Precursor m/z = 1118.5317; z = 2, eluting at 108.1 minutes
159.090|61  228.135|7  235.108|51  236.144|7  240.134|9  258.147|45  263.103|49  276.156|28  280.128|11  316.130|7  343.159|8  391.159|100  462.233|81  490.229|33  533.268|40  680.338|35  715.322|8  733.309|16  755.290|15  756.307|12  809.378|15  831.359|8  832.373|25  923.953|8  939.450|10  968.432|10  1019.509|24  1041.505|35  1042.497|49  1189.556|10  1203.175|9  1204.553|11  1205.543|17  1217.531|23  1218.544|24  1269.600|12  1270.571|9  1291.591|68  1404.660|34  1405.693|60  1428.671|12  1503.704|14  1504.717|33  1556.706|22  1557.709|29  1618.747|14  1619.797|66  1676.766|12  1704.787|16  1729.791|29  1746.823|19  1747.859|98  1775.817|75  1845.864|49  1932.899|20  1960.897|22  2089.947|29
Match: DFQVQDVISYPIEFAWEK with a sodium ion in place of a proton (+21.982 Da); the site is not settled (high, 90%)
Measured neutral mass: 2235.049 Da
Peak annotations: 391.159 b3 | 462.233 y3 | 1291.591 y10 | 159.090 Imm-W | 1405.693 b12 | 235.108 a2 | 263.103 b2 | 1845.864 y15 | 258.147 y2-H2O | 533.268 y4 | 1041.505 y8 | 680.338 y5 | 1404.660 y11 | 490.229 b4 | 1557.709 b13 M+1 | 1729.791 y14-NH3 | 2089.947 b17 | 276.156 y2 | 832.373 b7 | 1556.706 b13 | 1960.897 b16 | 1932.899 a16 | 1746.823 y14 | 733.309 b6 | 1618.747 y13 | 1204.553 y9 | 831.359 y6 | 343.159 int(VQD) | 228.135 int(QV)

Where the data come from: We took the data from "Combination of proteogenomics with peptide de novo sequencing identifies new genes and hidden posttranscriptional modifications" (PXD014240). Species sampled: Sordaria macrospora. Sample details: strain: R19027 (wild type); genotype: wild type; genome: PRJNA391581; material: mycelium; time: 7 days; medium: BMM liquid medium; method: trypsin digestion, pH 8. Protein digestion was performed with trypsin.